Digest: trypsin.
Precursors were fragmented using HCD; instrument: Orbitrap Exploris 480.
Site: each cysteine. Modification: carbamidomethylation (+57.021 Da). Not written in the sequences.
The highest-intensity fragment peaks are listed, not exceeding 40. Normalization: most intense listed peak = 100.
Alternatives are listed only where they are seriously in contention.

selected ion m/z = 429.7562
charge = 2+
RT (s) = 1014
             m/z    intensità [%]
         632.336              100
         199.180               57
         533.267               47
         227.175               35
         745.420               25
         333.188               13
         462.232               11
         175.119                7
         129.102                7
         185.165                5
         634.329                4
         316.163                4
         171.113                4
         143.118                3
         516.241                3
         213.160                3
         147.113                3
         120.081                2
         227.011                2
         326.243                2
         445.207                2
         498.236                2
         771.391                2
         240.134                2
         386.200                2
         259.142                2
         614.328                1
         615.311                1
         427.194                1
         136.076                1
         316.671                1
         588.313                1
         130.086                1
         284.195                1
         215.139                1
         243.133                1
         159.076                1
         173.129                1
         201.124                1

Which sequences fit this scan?
ILVAEGTR, very strong

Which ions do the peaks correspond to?
- int. VA-CO, 143.118
- int. GT, 159.076
- int. VA, 171.113
- y1, 175.119
- int. LV-CO, 185.165
- a2, 199.180
- int. LV, 213.160
- b2, 227.175
- y2-NH3, 259.142
- int. LVA, 284.195
- y3-NH3, 316.163
- y6++, 316.671
- b3, 326.243
- y3, 333.188
- y4-NH3, 445.207
- y4, 462.232
- y5-NH3, 516.241
- y5, 533.267
- y6-H2O, 614.328
- y6-NH3, 615.311
- y6, 632.336
- y7, 745.420

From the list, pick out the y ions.
y1, y3, y4, y5, y6 and y7.